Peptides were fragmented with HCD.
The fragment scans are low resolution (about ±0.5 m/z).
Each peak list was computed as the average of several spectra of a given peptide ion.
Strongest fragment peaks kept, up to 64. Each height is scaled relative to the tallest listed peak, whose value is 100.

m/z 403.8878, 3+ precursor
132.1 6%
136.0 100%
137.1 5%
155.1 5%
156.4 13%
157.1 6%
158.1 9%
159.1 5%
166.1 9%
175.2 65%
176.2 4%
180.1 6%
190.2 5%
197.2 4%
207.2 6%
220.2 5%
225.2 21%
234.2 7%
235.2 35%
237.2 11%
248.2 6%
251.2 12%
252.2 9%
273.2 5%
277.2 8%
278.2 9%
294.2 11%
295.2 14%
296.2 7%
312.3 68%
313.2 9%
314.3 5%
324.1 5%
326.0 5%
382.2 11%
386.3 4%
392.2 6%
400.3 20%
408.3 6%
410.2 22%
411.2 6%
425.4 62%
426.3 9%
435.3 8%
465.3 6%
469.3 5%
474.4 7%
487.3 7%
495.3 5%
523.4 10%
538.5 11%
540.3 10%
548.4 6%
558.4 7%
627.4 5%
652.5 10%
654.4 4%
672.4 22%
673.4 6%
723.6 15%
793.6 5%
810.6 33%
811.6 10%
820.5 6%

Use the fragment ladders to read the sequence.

Since the precursor at m/z 403.8878 has charge 3+, its neutral mass is 1208.642 Da.

y-ion ladder, read starting at the C-terminus, from H2O plus a proton (19.018):
y1 175.2: +156.2 = R
y2 312.3: +137.1 = H
y3 425.4: +113.1 = L/I
y4 538.5: +113.1 = L/I
y5 652.5: +114.0 = N
y6 723.6: +71.1 = A
y7 810.6: +87.0 = S
From the last y ion up to MH+: 399.0 = unidentified residues

In the b series, reading runs from the N-terminus and begins at a proton (1.007):
b? 400.3: +399.3 = unidentified residues
b? 487.3: +87.0 = S
b? 558.4: +71.1 = A
b? 672.4: +114.0 = N

That gives <399.3>SANLLHR; these steps do not settle the rest. L stands for leucine or isoleucine, which have the same mass.

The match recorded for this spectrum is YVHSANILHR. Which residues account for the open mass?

399.3 = YVH (calculated 399.191)
The whole peptide comes to 1208.641 Da, against 1208.642 measured.

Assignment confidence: firm, 99%
Interpreted peaks: y1 +R = 175.2; y2 +H = 312.3; y3 +L = 425.4; y4 +I = 538.5; y5 +N = 652.5; y6 +A = 723.6; y7 +S = 810.6; y8++ +H = 474.4; b3 +YVH = 400.3; b4 +S = 487.3; b5 +A = 558.4; b6 +N = 672.4; y1-NH3 = 158.1; y2-H2O = 294.2; y2-NH3 = 295.2; y3-NH3 = 408.3; y7-NH3 = 793.6; b3-H2O = 382.2; b4-H2O = 469.3; b5-H2O = 540.3; a2 = 235.2; immonium Y = 136.0; y3 isotope = 426.3; b6 isotope = 673.4; y7 isotope = 811.6